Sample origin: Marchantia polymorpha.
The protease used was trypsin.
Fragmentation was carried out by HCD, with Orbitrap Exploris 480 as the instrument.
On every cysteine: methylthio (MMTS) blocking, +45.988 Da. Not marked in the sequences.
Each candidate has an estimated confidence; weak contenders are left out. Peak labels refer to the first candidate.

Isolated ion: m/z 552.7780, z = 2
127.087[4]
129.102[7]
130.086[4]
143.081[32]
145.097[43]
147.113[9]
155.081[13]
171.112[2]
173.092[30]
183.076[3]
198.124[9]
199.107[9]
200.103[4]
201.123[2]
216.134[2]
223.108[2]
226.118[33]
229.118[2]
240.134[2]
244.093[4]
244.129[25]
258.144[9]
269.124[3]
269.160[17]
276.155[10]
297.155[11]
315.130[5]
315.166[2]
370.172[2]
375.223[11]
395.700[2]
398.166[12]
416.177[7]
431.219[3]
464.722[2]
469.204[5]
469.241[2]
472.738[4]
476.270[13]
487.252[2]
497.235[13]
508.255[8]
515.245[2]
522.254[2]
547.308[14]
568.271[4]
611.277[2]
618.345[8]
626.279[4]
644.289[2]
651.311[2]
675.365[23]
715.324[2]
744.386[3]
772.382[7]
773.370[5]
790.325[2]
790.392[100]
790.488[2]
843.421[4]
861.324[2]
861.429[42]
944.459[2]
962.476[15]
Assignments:
- y1, 147.113
- y2, 276.155
- y3, 375.223
- y4, 476.270
- y5, 547.308
- y6, 618.345
- y7, 675.365
- y8, 790.392
- y8 2+, 395.700
- y9, 861.429
- y9 2+, 431.219
- y10, 962.476
- b2, 143.081
- b3, 244.129
- b4, 315.166
- y1-H2O, 129.102
- y1-NH3, 130.086
- y2-H2O, 258.144
- y8-H2O, 772.382
- y8-NH3, 773.370
- y9-H2O, 843.421
- y10-H2O, 944.459
- y10-H2O 2+, 472.738
- y11-H2O 2+, 508.255
- b3-H2O, 226.118
- b4-H2O, 297.155
- b6-H2O, 469.204
- b8-H2O, 611.277
- a3, 216.134
- internal-AT-CO, 145.097
- internal-AT-H2O, 155.081
- internal-AT, 173.092
- internal-GAA, 200.103
- internal-TV, 201.123
- internal-VE, 229.118
- internal-AN[Deamidated]G, 244.093
- internal-AN[Deamidated]GA, 315.130
Top hit: AATAN[Deamidated]GAATVEK
ID confidence: very high
Elemental formula: C45H77N13O19; Theoretical neutral mass: 1103.5459 Da; Error: -4.0 ppm; Backbone bonds with an ion: 10 of 11; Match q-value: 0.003; Observed mass: 1103.541 Da